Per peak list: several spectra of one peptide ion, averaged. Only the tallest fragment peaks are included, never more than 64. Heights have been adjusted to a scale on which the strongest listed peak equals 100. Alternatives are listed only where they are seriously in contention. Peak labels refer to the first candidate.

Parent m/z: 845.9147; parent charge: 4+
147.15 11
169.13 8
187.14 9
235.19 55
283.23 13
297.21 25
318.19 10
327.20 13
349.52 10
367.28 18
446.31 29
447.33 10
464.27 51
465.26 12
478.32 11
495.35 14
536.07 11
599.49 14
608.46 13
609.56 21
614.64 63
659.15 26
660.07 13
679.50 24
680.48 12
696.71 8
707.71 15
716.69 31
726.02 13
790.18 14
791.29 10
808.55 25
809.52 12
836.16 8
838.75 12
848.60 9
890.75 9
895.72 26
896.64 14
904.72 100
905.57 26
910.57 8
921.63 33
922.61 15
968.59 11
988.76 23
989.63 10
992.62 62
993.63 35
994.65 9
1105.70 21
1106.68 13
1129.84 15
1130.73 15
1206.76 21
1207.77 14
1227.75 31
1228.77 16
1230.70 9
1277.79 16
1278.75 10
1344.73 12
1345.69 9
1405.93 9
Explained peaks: b16(2+) = 904.72, y9 = 992.62, b2 = 235.19, b5 = 464.27, y9+i = 993.63, y8 = 921.63, b13(2+) = 716.69, b5-18 = 446.31, b12(2+) = 659.15, y7 = 808.55, y6 = 679.50, b18(2+) = 988.76, b11(2+) = 609.56, y11 = 1206.76, y10 = 1105.70, y3 = 367.28, y12 = 1277.79, y8+i = 922.61, y11+i = 1207.77, y4 = 495.35, b14(2+) = 790.18, y5 = 608.46, b20(3+) = 726.02, y10+i = 1106.68, y6+i = 680.48, y7+i = 809.52, b5+i = 465.26, b10(2+) = 536.07, y1 = 147.15, y4-17 = 478.32, b5-18+i = 447.33, y12+i = 1278.75, y13 = 1405.93, b23(2+) = 1230.70, b9 = 910.57
Putative peptide: HPGGDPHVLC[Carbamidomethyl]FVDFDNPAQATIALEALQGYK
P(correct): 0.99
Close rivals: none
Modified residues: carbamidomethylation on C10; Molecular formula: C152H226N40O46S; Explained intensity: 64%; Residues whose order the peaks leave open: H1-P2, G3-D5, P6-L9, D15-N16, P17-A18, G29-Y30

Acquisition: Species sampled: Zea mays. Fragmentation type: HCD. The fragment scans are low resolution (about ±0.5 m/z).